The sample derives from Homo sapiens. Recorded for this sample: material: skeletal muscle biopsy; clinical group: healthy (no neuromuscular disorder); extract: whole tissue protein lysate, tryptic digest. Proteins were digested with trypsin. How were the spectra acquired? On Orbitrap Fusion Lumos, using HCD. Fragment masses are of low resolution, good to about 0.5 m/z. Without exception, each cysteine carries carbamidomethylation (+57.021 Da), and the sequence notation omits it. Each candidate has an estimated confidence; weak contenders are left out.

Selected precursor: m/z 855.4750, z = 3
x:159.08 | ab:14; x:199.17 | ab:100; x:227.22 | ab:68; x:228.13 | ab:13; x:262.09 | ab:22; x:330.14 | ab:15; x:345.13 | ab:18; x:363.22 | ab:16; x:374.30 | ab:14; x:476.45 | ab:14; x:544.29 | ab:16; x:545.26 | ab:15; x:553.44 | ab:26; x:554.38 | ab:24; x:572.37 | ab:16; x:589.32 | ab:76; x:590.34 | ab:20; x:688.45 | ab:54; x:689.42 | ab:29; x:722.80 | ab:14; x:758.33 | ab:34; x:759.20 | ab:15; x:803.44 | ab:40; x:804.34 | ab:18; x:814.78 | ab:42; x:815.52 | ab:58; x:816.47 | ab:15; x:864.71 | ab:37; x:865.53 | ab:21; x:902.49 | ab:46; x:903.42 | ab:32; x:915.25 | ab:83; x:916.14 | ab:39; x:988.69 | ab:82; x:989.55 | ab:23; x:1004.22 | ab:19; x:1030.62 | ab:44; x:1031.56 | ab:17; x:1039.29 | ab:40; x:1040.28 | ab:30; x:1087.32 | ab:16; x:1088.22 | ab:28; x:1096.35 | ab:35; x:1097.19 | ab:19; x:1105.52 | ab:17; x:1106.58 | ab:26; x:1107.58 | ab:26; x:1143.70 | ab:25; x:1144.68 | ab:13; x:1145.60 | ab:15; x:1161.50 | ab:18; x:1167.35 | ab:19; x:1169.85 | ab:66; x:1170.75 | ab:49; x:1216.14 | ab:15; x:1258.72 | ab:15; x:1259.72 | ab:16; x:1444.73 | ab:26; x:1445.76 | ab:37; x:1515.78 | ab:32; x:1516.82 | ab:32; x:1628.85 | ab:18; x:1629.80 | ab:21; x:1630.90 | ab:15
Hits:
* LLFNTFTVLAGEDLKVDVPFIGR (prob. 99%)
PTMs: none
Elemental formula: C121H190N28O33
Monoisotopic mass: 2563.4050 Da
Cleavages seen: 16 of 22
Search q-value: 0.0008
Measured neutral mass: 2563.403 Da
Peak assignments:
x:159.08 | ab:14 | label:?; x:199.17 | ab:100 | label:a2; x:227.22 | ab:68 | label:b2; x:228.13 | ab:13 | label:?; x:262.09 | ab:22 | label:?; x:330.14 | ab:15 | label:?; x:345.13 | ab:18 | label:y3; x:363.22 | ab:16 | label:?; x:374.30 | ab:14 | label:b3; x:476.45 | ab:14 | label:?; x:544.29 | ab:16 | label:?; x:545.26 | ab:15 | label:?; x:553.44 | ab:26 | label:?; x:554.38 | ab:24 | label:?; x:572.37 | ab:16 | label:?; x:589.32 | ab:76 | label:y5 or b5; x:590.34 | ab:20 | label:?; x:688.45 | ab:54 | label:y6; x:689.42 | ab:29 | label:y6 M+1; x:722.80 | ab:14 | label:y13(2+); x:758.33 | ab:34 | label:y14(2+); x:759.20 | ab:15 | label:?; x:803.44 | ab:40 | label:y7; x:804.34 | ab:18 | label:y7 M+1; x:814.78 | ab:42 | label:y15(2+); x:815.52 | ab:58 | label:?; x:816.47 | ab:15 | label:?; x:864.71 | ab:37 | label:y16(2+); x:865.53 | ab:21 | label:?; x:902.49 | ab:46 | label:y8; x:903.42 | ab:32 | label:y8 M+1; x:915.25 | ab:83 | label:y17(2+); x:916.14 | ab:39 | label:?; x:988.69 | ab:82 | label:y18(2+) or b18(2+); x:989.55 | ab:23 | label:?; x:1004.22 | ab:19 | label:?; x:1030.62 | ab:44 | label:y9; x:1031.56 | ab:17 | label:?; x:1039.29 | ab:40 | label:y19(2+); x:1040.28 | ab:30 | label:?; x:1087.32 | ab:16 | label:y20-H2O(2+); x:1088.22 | ab:28 | label:?; x:1096.35 | ab:35 | label:y20(2+); x:1097.19 | ab:19 | label:?; x:1105.52 | ab:17 | label:?; x:1106.58 | ab:26 | label:?; x:1107.58 | ab:26 | label:?; x:1143.70 | ab:25 | label:y10; x:1144.68 | ab:13 | label:y10 M+1; x:1145.60 | ab:15 | label:?; x:1161.50 | ab:18 | label:?; x:1167.35 | ab:19 | label:b21(2+); x:1169.85 | ab:66 | label:y21(2+); x:1170.75 | ab:49 | label:?; x:1216.14 | ab:15 | label:?; x:1258.72 | ab:15 | label:y11; x:1259.72 | ab:16 | label:?; x:1444.73 | ab:26 | label:y13; x:1445.76 | ab:37 | label:?; x:1515.78 | ab:32 | label:y14; x:1516.82 | ab:32 | label:y14 M+1; x:1628.85 | ab:18 | label:y15; x:1629.80 | ab:21 | label:y15 M+1; x:1630.90 | ab:15 | label:?